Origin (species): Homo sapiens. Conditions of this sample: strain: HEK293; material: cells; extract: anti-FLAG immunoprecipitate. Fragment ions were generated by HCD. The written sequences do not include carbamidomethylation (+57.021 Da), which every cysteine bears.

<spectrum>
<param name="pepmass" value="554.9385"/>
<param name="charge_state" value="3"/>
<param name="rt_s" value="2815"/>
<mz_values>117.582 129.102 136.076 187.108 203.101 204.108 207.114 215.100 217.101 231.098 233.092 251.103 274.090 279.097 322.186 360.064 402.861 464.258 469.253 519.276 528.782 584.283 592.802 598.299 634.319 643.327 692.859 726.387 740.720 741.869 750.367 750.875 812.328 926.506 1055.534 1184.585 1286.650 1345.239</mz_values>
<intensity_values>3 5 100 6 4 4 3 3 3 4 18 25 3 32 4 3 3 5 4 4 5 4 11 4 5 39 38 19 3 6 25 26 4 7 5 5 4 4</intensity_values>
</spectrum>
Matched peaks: [(322.186, "y2"), (469.253, "y3"), (598.299, "y4"), (726.387, "y5"), (926.506, "y7"), (1055.534, "y8"), (1184.585, "y9"), (592.802, "y9++"), (643.327, "y10++"), (692.859, "y11++"), (750.367, "y12++"), (279.097, "b2"), (519.276, "y8-H2O++"), (584.283, "y9-NH3++"), (634.319, "y10-H2O++"), (741.869, "y12-NH3++"), (251.103, "a2"), (187.108, "internal DV-CO"), (203.101, "internal TE-CO"), (215.100, "internal DV"), (231.098, "internal TE"), (136.076, "immonium Y"), (750.875, "y12++ isotope")]
Top candidate: YDVTEESIKEFFR (99%)
Bond coverage: 10 of 12
Order not shown by the fragments: S7-I8, F12-R13